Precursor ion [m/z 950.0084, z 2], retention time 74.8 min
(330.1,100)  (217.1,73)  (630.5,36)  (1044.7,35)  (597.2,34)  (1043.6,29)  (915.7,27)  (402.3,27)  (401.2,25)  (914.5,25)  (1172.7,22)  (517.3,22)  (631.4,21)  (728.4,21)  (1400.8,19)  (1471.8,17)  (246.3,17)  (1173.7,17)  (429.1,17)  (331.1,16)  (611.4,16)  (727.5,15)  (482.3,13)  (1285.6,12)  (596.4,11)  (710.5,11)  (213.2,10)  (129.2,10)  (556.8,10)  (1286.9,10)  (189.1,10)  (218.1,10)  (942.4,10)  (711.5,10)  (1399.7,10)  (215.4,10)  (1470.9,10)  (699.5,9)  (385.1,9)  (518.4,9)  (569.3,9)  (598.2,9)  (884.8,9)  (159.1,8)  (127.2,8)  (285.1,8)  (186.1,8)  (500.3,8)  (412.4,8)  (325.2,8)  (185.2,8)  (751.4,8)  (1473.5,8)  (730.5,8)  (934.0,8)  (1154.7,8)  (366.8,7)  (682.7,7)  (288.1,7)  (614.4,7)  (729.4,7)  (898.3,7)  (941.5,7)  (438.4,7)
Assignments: [(246.3, "y2"), (402.3, "y4"), (517.3, "y5"), (630.5, "y6"), (914.5, "y9"), (1043.6, "y10"), (1172.7, "y11"), (1285.6, "y12"), (1399.7, "y13"), (1470.9, "y14"), (217.1, "b2"), (330.1, "b3"), (429.1, "b4"), (500.3, "b5"), (614.4, "b6"), (727.5, "b7"), (129.2, "y1-H2O"), (1154.7, "y11-H2O"), (482.3, "b5-H2O"), (596.4, "b6-H2O"), (597.2, "b6-NH3"), (710.5, "b7-NH3"), (189.1, "a2"), (401.2, "a4"), (699.5, "a7"), (518.4, "y5 13C"), (598.2, "b6-NH3 13C"), (1173.7, "y11 13C")]
Sequence: SELVANLEEGQVIDGVVK (secure, 99%)
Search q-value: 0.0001; From protein: 30S ribosomal protein S1 (rpsA, A0A1S1P200); Organism: Methylorubrum extorquens; Measured neutral mass: 1898.002 Da

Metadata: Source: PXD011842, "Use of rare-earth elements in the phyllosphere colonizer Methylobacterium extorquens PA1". The specimen is from Methylorubrum extorquens PA1. Cells lysed in 8 M urea by sonication, reduced with TCEP, alkylated with iodoacetamide, trypsin-digested, C18-desalted; nanoLC on a 50 cm EASY-Spray C18 column, Orbitrap Fusion DDA top-speed with HCD and ion-trap MS2. Experimental condition: strain: PA1; material: bacterial cells. Digestion protease: trypsin. Recorded with HCD fragmentation (instrument: Orbitrap Fusion). Fragment m/z values are accurate only to about 0.5.